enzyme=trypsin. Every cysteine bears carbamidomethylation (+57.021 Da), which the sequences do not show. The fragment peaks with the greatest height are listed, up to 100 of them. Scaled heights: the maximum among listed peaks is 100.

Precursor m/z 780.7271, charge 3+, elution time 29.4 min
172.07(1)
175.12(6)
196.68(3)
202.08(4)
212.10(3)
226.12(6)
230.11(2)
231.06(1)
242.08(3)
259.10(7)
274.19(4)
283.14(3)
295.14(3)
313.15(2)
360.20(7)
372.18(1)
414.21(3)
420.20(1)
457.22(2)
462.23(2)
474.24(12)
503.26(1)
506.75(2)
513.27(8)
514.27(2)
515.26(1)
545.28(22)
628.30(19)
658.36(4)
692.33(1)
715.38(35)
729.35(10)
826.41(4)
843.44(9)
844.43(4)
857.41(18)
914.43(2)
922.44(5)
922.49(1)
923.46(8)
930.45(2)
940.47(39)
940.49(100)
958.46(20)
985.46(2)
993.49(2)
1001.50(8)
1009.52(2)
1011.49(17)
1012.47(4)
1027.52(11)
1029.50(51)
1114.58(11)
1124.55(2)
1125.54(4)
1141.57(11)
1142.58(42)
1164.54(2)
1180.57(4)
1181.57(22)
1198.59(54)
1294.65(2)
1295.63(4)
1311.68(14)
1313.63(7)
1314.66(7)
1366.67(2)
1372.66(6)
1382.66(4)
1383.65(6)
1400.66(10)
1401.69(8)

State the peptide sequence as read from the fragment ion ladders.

The precursor has m/z 780.7271 and charge 3+, which gives a neutral mass of 2339.159 Da.

y ladder, read from the C-terminal end, beginning with water plus a proton (19.018):
y1 175.12: +156.10 = R
y3 360.20: +185.08 = a gap (could be A + N, or G + Q, in either order)
y4 474.24: +114.04 = N
y5 545.28: +71.04 = A
y6 658.36: +113.08 = L/I
y7 715.38: +57.02 = G
y8 843.44: +128.06 = Q
y9 940.49: +97.05 = P
y10 1027.52: +87.03 = S
y11 1141.57: +114.05 = N
y12 1198.59: +57.02 = G
y13 1311.68: +113.09 = L/I
From the final y ion to the whole peptide (MH+): 1028.49 = a stretch of undetermined residues

We read the b series from the N-terminus, starting from a proton (1.007):
b? 414.21: +413.20 = a stretch of undetermined residues
b? 513.27: +99.06 = V
b? 628.30: +115.03 = D
b? 729.35: +101.05 = T
b? 857.41: +128.06 = Q
b? 958.46: +101.05 = T
b? 1029.50: +71.04 = A
b? 1142.58: +113.08 = L/I
b? 1313.63: +171.05 = a gap (could be G + N, in either order)
b? 1400.66: +87.03 = S

Putting the steps together: <gap 413.20>VDTQTALGNSPQGLAN<gap 185.08>R. This is not a full sequence. L is written for L/I.

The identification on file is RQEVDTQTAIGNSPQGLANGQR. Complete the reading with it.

RQE weighs 413.202, for the gap of 413.20.
GQ weighs 185.080, for the gap of 185.08.
Whole peptide: calculated 2339.158 Da, measured 2339.159.

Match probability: 0.99
Assignments: 172.07 internal GN, 175.12 y1, 202.08 internal NS, 212.10 internal TQ-H2O, 226.12 internal PQ, 230.11 internal TQ, 259.10 internal GNS, 283.14 internal PQG, 313.15 internal SPQ, 360.20 y3, 372.18 internal IGNS, 414.21 b3, 420.20 b7-H2O^2+, 457.22 y4-NH3, 474.24 y4, 513.27 b4, 514.27 y10^2+, 545.28 y5, 628.30 b5, 658.36 y6, 692.33 b13-NH3^2+, 715.38 y7, 729.35 b6, 826.41 y8-NH3, 843.44 y8, 857.41 b7, 923.46 y9-NH3, 940.49 y9, 958.46 b8, 1001.50 a9, 1009.52 y10-H2O, 1011.49 b9-H2O, 1012.47 b9-NH3, 1027.52 y10, 1029.50 b9, 1114.58 a10, 1141.57 y11, 1142.58 b10, 1180.57 y12-H2O, 1181.57 y12-NH3, 1198.59 y12, 1294.65 y13-NH3, 1295.63 b12-H2O, 1311.68 y13, 1313.63 b12, 1382.66 b13-H2O, 1383.65 b13-NH3, 1400.66 b13